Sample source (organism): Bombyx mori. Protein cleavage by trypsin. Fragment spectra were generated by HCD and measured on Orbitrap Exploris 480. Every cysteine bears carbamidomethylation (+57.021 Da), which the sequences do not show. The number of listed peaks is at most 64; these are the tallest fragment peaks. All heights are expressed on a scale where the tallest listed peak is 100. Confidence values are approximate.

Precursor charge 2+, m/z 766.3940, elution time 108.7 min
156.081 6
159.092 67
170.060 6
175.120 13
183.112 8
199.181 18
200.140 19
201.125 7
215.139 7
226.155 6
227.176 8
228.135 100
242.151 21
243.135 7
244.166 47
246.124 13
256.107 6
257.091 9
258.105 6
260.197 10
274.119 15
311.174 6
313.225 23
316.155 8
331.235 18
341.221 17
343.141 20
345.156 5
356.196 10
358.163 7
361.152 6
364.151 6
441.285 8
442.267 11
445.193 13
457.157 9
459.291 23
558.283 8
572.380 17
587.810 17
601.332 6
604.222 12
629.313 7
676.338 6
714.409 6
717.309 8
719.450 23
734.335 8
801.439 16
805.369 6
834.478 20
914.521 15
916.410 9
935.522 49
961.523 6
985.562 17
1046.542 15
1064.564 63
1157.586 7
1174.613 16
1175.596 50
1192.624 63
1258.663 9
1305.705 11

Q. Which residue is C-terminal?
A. Lysine, i.e. K.

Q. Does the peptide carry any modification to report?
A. No modifications to list.

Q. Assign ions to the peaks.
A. 244.166 y2 +PK; 714.409 y6; 801.439 y7 +S; 914.521 y8 +L; 985.562 y9 +A; 1258.663 y11 +SW; 274.119 b2 +WS; 361.152 b3 +S; 226.155 y2-H2O; 256.107 b2-H2O; 343.141 b3-H2O; 246.124 a2; 345.156 int. SWA; 358.163 int. LDE; 445.193 int. SLDE; 159.092 Imm-W

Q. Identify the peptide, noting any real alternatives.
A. WSSWALSLDEIPK
Probability correct: 0.99

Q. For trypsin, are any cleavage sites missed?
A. Zero missed sites.